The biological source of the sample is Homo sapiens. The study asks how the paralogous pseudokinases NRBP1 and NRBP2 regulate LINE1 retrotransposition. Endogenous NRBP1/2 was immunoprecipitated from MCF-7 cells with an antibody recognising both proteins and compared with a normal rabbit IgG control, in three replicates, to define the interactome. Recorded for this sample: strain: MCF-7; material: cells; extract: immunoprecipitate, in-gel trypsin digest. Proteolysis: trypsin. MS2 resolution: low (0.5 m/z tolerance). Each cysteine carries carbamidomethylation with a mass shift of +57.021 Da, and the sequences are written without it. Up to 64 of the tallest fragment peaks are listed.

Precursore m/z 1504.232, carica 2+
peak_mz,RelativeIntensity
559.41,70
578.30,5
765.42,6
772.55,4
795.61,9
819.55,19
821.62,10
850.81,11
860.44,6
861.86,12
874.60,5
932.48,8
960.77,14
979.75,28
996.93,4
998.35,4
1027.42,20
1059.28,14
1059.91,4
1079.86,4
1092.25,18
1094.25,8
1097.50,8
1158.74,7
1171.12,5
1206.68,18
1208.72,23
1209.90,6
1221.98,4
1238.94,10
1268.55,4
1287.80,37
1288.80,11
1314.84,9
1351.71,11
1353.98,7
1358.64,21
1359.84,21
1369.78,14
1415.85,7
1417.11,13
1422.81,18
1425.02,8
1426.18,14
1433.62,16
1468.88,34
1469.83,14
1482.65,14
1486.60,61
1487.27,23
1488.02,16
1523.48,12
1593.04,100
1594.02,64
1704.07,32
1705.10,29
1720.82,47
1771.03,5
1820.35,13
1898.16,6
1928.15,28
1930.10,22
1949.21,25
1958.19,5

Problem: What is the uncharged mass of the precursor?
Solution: It comes to 3006.449 Da, via (m/z − 1.00728) × 2.

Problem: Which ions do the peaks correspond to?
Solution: 559.41 is y5, 821.62 is y7 +VY, 979.75 is y9 +SA, 1238.94 is y11 +CV, 1353.98 is y12 +D, 1425.02 is y13 +A, 1593.04 is y15 +AP, 1720.82 is y16 +Q, 1820.35 is y17 +V, 1949.21 is y18 +E, 960.77 is b7, 1059.91 is b8 +V, 1287.80 is b10 +EV, 1415.85 is b11 +Q, 1486.60 is b12 +A, 1930.10 is b16, 874.60 is y8-H2O, 1221.98 is y11-NH3, 1704.07 is y16-NH3, 795.61 is b6-H2O, 1468.88 is b12-H2O, 932.48 is a7, 1288.80 is b10 iso1, 1594.02 is y15 iso1, 1705.10 is y16-NH3 iso1

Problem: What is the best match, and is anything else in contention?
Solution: LM(ox)EPYYFVEVQAPADCVSAVYTVLAR (prob. 99%)

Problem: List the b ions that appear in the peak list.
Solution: b7, b8, b10, b11, b12 and b16.

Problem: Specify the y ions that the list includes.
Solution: y5, y7, y9, y11, y12, y13, y15, y16, y17 and y18.

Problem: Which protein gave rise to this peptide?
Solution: 116 kDa U5 small nuclear ribonucleoprotein component (EFTUD2, Q15029), residues 827 to 852.